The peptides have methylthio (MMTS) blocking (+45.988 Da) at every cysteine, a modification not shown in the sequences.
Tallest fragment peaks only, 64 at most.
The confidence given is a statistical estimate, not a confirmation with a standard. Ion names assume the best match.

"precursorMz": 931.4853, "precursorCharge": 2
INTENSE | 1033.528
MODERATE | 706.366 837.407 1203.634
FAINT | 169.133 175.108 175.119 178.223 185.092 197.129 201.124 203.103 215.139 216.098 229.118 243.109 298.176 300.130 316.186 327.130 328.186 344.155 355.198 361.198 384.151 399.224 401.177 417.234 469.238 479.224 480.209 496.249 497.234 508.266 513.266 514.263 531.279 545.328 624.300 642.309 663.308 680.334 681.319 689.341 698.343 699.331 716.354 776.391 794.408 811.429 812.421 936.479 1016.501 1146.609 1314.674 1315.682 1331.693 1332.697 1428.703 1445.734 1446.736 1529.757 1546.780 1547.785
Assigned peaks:
  169.133 PV-CO internal
  175.108 a2+
  175.119 y1+
  185.092 b2-H2O+
  197.129 PV internal
  203.103 b2+
  215.139 TI internal
  216.098 TN internal
  243.109 NQ internal
  298.176 b3-H2O+
  300.130 NQG internal
  316.186 b3+
  344.155 TNQ internal
  361.198 y2+
  399.224 b4-H2O+
  401.177 TNQG internal
  417.234 b4+
  508.266 y3+
  513.266 b5-H2O+
  531.279 b5+
  642.309 b6-NH3+
  689.341 y5-NH3+
  698.343 b7-H2O+
  699.331 b7-NH3+
  706.366 y5+
  716.354 b7+
  811.429 b8-H2O+
  812.421 b8-NH3+
  837.407 y6+
  936.479 y7+
  1016.501 y8-NH3+
  1033.528 y8+
  1146.609 y9+
  1203.634 y10+
  1314.674 y11-NH3+
  1315.682 y11-NH3+ M+1
  1331.693 y11+
  1332.697 y11+ M+1
  1428.703 y12-NH3+
  1445.734 y12+
  1446.736 y12+ M+1
  1529.757 y13-NH3+
  1546.780 y13+
  1547.785 y13+ M+1
Putative peptide: TTITNQGLPVMPTFWR
Confidence: secure
Other candidates: -
Modified residues: none; Elemental formula: C85H132N22O23S; Calculated monoisotopic mass: 1860.9556 Da; Mass error: +0.2 ppm; Intensity explained: 87%; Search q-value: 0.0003; Source protein: Myb-binding protein 1A (Mybbp1a, Q7TPV4); Protein positions: 376-391

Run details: Sample from Mus musculus. Anti-FLAG M2 co-immunoprecipitation from nuclear extracts of Tbl1x-3xFlag trophoblast stem cells; on-bead trypsin/LysC digestion; nano RSLC coupled to Orbitrap Fusion Lumos or Q Exactive HF. Conditions of this sample: strain: TSGFP trophoblast stem cell line; material: trophoblast stem cells; genotype: Tbl1x-3xFlag overexpression; treatment: PD0325901; dose: 3 µM; extract: anti-FLAG co-immunoprecipitation of nuclear extract, on-bead digest; method: Orbitrap Fusion Lumos. Enzyme used for proteolysis: trypsin. Fragmentation: HCD.